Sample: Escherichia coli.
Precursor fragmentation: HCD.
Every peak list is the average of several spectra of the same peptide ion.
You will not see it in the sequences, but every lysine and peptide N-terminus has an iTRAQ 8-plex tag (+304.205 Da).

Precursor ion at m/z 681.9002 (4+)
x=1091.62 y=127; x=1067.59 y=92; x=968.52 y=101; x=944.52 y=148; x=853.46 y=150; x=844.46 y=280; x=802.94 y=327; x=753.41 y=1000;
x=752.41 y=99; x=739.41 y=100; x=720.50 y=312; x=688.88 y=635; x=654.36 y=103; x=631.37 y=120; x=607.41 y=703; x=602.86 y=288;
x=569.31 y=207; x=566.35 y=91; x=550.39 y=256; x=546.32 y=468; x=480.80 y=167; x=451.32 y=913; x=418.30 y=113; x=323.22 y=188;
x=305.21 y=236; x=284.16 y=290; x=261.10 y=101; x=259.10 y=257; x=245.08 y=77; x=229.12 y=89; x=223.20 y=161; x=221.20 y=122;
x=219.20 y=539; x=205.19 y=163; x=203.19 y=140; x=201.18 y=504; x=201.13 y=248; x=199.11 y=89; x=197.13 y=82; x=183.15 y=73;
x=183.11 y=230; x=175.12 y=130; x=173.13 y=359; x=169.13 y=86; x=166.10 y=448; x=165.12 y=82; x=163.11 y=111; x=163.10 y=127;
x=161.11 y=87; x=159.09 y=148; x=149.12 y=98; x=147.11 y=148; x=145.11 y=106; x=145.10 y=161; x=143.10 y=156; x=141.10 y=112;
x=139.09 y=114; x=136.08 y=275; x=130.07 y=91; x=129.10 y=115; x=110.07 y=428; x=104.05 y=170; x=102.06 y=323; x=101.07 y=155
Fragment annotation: 451.32 = y1 +K, 550.39 = y2 +V, 607.41 = y3 +G, 720.50 = y4 +L, 480.80 = b6²⁺, 1091.62 = b7 +M, 546.32 = b7²⁺, 602.86 = b8²⁺ +I, 631.37 = b9²⁺ +G, 688.88 = b10²⁺ +D, 753.41 = b11²⁺ +E, 802.94 = b12²⁺ +V, 853.46 = b13²⁺ +T, 844.46 = b13-H2O²⁺, 944.52 = b15-H2O²⁺, 173.13 = VT-CO internal, 183.11 = VT-H2O internal, 201.13 = VT internal, 229.12 = EV internal, 245.08 = DE internal, 102.06 = imm. E, 104.05 = imm. M, 305.21 = tag ion
Possible sequences:
#1 RVGETLMIGDEVTVTVLGVK [99%]
Modified residues: only the fixed ones
Backbone bonds with an ion: 12 of 19
Protein: Carbon storage regulator (csrA, P69913)
Taxon: Escherichia coli
Order not shown by the fragments: R1-L6, V14-V16